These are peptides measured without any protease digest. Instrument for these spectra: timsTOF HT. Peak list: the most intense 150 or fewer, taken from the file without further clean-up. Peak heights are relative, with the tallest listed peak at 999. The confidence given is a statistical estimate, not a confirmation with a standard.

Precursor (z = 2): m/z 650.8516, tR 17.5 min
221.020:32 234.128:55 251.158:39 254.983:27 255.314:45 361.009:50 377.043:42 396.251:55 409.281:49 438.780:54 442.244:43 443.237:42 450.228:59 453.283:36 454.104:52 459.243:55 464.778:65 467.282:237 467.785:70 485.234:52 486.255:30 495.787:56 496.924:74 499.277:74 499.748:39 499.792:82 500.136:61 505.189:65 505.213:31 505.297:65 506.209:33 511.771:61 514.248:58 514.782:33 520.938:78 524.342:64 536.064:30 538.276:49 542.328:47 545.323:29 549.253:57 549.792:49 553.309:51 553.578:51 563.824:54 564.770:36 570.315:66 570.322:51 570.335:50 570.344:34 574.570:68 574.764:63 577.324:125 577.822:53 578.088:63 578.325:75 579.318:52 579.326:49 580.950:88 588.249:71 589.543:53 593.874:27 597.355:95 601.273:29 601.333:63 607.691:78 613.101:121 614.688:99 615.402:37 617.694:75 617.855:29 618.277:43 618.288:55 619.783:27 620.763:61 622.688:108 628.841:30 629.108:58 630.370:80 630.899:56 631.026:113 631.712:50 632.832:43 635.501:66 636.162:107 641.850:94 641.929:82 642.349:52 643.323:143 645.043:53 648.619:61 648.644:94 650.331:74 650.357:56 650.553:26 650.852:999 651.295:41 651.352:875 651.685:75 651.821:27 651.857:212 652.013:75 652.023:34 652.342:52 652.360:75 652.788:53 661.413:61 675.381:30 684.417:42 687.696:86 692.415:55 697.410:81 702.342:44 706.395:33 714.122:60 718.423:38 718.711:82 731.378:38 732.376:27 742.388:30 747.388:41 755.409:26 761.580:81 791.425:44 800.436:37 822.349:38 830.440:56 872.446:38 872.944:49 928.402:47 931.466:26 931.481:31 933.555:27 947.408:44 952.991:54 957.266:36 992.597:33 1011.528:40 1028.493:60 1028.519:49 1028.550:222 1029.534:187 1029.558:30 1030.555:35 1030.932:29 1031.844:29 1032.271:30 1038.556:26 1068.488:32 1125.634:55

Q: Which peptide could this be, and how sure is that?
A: GSKPTVILHGYE
Conf.: 99%

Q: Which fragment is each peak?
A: 467.282 is b9++, 467.785 is b9++ isotope, 495.787 is b10++, 505.213 is y4, 514.782 is y9++, 542.328 is a6, 553.309 is b6-NH3, 570.315 is y10-NH3++, 570.322 is b6, 577.324 is b11++, 577.822 is b11++ isotope, 578.325 is b11++ 2nd isotope, 618.288 is y5, 641.850 is prec-H2O++, 642.349 is prec-H2O++ isotope, 650.852 is prec++, 651.352 is prec++ isotope, 651.857 is prec++ 2nd isotope, 731.378 is y6, 732.376 is y6 isotope, 830.440 is y7, 931.481 is y8, 933.555 is b9, 1028.550 is y9, 1029.558 is y9 isotope, 1030.555 is y9 2nd isotope

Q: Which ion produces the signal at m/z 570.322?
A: That peak, m/z 570.322, is b6: the first 6 residues (GSKPTV), charge 1+.

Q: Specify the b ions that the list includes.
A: b6, b9, b10 and b11.

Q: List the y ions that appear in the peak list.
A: y4, y5, y6, y7, y8 and y9.